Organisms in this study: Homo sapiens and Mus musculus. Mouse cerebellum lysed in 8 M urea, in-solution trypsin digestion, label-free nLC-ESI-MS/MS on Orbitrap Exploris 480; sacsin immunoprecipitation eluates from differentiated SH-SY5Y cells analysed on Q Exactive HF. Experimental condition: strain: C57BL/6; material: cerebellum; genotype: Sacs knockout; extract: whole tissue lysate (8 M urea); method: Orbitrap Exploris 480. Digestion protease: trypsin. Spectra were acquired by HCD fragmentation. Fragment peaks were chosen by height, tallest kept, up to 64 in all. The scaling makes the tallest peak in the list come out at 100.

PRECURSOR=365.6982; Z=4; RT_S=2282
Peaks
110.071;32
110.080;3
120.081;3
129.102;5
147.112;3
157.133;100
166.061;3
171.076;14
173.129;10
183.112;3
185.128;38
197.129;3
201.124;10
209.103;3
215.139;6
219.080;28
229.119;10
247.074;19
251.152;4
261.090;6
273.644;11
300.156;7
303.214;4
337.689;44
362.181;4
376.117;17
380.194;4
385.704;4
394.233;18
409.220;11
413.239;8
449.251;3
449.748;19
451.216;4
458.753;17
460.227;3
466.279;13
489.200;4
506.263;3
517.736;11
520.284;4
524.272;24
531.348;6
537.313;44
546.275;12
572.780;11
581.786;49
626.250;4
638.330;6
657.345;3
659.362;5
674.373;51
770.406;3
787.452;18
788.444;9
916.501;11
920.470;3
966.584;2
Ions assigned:
110.07,immonium H
129.10,y1-H2O
147.11,y1
157.13,a2
185.13,b2
201.12,internal LD-CO
209.10,internal HA
219.08,internal DM-CO
229.12,internal LD
247.07,internal DM
251.15,internal IH
261.09,internal ME
300.16,internal ALD
303.21,y2
337.69,y5 2+
362.18,internal EIH-H2O
376.12,internal DME
380.19,internal EIH
394.23,y6 2+
413.24,b4
449.25,y3-NH3
449.75,y7-H2O 2+
458.75,y7 2+
466.28,y3
489.20,internal LDME
520.28,y4-NH3
524.27,y8 2+
537.31,y4
572.78,y9-H2O 2+
581.79,y9 2+
638.33,y10 2+
674.37,y5
787.45,y6
916.50,y7
Leading candidate: LALDMEIHAYRK
Conf.: 0.99
Formula: C65H106N18O18S | Precursor mass error: -1.1 ppm | Matched intensity: 82% | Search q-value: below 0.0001 | Measured neutral mass: 1458.764 Da